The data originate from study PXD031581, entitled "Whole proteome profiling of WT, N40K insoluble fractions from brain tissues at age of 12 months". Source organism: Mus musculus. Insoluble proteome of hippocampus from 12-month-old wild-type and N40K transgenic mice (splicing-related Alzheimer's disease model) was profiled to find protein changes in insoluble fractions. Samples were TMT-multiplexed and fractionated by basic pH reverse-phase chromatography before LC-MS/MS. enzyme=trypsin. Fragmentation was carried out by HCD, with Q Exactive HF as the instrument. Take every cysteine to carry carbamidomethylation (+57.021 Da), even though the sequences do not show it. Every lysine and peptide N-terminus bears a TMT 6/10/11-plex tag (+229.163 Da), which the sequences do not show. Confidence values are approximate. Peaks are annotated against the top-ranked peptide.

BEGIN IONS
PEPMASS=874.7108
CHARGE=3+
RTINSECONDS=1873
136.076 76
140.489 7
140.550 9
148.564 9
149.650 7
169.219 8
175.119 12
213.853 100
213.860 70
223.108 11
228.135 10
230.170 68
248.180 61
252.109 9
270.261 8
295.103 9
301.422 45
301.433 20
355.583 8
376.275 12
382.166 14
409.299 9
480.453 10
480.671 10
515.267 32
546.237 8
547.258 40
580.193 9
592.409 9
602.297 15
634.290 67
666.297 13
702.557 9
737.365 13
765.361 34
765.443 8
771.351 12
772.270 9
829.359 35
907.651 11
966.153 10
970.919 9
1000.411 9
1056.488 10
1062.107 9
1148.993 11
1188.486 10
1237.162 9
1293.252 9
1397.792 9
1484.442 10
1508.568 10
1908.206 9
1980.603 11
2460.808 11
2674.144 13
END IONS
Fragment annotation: 175.119 = y1 +R, 547.258 = y7, 634.290 = y8 +S, 771.351 = y9 +H, 1000.411 = y11 +DN, 1188.486 = y13 +GM, 666.297 = b4, 829.359 = b5 +Y, 1056.488 = b7 +LN, 515.267 = b3-CH4SO, 602.297 = b4-CH4SO, 765.361 = b5-CH4SO, 136.076 = Y immonium, 230.170 = intact tag
Ranking:
- SM(+15.99)DSYLNQSYGMDNHSGGGGGSR (90%)
Modifications: oxidation on M2 | Theoretical neutral mass: 2621.1074 Da | Mass error: +1.2 ppm | Share of listed intensity explained: 40% | Cleavages seen: 9 of 22